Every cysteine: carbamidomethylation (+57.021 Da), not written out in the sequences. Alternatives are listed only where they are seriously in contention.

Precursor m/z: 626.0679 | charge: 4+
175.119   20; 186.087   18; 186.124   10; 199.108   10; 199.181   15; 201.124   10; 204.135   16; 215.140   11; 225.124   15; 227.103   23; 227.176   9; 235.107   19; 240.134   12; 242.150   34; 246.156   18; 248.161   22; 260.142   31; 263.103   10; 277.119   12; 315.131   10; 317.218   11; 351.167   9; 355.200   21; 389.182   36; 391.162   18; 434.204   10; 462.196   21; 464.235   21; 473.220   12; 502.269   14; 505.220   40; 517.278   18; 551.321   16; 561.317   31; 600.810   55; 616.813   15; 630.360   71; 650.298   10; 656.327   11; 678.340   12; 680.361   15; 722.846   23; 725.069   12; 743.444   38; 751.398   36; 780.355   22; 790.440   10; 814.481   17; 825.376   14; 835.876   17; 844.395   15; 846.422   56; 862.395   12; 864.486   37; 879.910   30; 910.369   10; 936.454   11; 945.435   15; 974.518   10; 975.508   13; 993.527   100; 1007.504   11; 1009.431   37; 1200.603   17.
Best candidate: KPYQLIAQDN[+0.9840]EPEKPVADSETK
P(correct): 0.95
Could also be: none
Elemental formula: C109H173N27O40
Mass error: +3.7 ppm
Explained intensity: 41%
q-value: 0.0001
Protein's organism: Mus musculus
Order taken from the database: K1-Q4, N10-E11, P12-E13, P15-V16, A17-D18, S19-E20, T21-K22
Peak annotations:
  248.16 y2
  464.24 y4
  650.30 y6
  846.42 y8
  974.52 y9
  1200.60 y11
  600.81 y11²⁺
  722.85 y13²⁺
  780.36 y14²⁺
  844.40 y15²⁺
  879.91 y16²⁺
  936.45 y17²⁺
  517.28 b4
  630.36 b5
  743.44 b6
  814.48 b7
  656.33 y12-H2O²⁺
  835.88 y15-NH3²⁺
  315.13 int AQD
  355.20 int PEK
  389.18 int PYQ
  502.27 int PYQL
  551.32 int PEKPV

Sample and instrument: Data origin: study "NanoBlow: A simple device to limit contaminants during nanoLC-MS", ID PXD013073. The sample is from Mus musculus. Sample details: material: brain tryptic digest; dose: 100 ng peptide injected. Protease for the digest: trypsin. The instrument in this experiment was Q Exactive; ions were fragmented by HCD.